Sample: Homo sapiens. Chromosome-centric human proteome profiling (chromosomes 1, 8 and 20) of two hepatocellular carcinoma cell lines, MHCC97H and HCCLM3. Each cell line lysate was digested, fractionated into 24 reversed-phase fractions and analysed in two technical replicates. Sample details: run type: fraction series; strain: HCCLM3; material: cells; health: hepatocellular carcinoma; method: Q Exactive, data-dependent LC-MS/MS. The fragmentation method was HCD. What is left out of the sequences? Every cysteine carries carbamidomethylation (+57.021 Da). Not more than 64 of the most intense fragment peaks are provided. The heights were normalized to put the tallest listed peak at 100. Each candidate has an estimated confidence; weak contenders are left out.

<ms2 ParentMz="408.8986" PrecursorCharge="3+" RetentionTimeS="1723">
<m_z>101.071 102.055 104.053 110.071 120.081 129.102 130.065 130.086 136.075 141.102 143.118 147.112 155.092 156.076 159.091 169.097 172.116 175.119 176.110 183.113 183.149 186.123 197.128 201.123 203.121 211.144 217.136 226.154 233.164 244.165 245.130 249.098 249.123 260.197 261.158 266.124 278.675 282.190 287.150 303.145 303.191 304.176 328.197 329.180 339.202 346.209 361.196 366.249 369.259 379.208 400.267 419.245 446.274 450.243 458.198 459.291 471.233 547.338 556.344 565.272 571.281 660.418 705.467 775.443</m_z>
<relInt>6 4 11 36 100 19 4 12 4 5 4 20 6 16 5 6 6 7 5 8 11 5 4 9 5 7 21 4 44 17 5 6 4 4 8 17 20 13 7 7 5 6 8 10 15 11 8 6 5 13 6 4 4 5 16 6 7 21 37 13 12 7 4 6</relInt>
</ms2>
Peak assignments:
- 147.112: y1
- 244.165: y2
- 400.267: y3
- 547.338: y4
- 660.418: y5
- 775.443: y6
- 266.124: b2
- 379.208: b3
- 450.243: b4
- 565.272: b5
- 129.102: y1-18
- 130.086: y1-17
- 226.154: y2-18
- 249.098: b2-17
- 361.196: b3-18
- 101.071: immonium Q
- 110.071: immonium H
- 120.081: immonium F
Putative peptide: HQIADLFRPK, high, 99%
Mods: none; Molecular formula: C56H89N17O14; Calculated monoisotopic mass: 1223.6775 Da; Precursor mass error: -2.9 ppm; Backbone bonds with an ion: 8 of 9; Protein's organism: Homo sapiens; Order taken from the database: H1-Q2